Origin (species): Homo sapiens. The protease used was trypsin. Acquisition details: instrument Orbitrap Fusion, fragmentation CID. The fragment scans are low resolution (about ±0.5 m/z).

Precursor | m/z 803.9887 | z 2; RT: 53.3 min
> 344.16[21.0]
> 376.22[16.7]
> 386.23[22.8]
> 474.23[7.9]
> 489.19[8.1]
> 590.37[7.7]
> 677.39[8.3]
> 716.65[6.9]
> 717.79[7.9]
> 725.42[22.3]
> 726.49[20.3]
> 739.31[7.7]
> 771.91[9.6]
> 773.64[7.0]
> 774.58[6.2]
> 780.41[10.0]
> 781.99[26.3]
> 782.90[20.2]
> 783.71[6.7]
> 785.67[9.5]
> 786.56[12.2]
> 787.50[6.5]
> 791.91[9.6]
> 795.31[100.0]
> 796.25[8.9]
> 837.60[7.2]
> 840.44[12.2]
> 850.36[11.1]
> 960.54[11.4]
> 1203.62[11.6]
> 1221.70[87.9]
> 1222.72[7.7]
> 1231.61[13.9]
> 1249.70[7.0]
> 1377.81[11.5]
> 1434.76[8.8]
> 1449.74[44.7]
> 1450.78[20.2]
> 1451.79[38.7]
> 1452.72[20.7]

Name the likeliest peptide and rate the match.
[+229.1629]-RPGNIYSTLK[+229.1629]
Match confidence: 99%

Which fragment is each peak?
y1+ 376.22; b1+ 386.23; y2+ 489.19; y3+ 590.37; y4+ 677.39; parent-H2O++ 795.31; y5+ 840.44; y9-H2O+ or a9+ 1203.62; y9+ 1221.70; y9+ iso1 1222.72; b9+ 1231.61

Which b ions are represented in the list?
b1 and b9.

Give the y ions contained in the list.
y1, y2, y3, y4, y5 and y9.

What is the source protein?
Raftlin (RFTN1, Q14699), residues 15 to 24.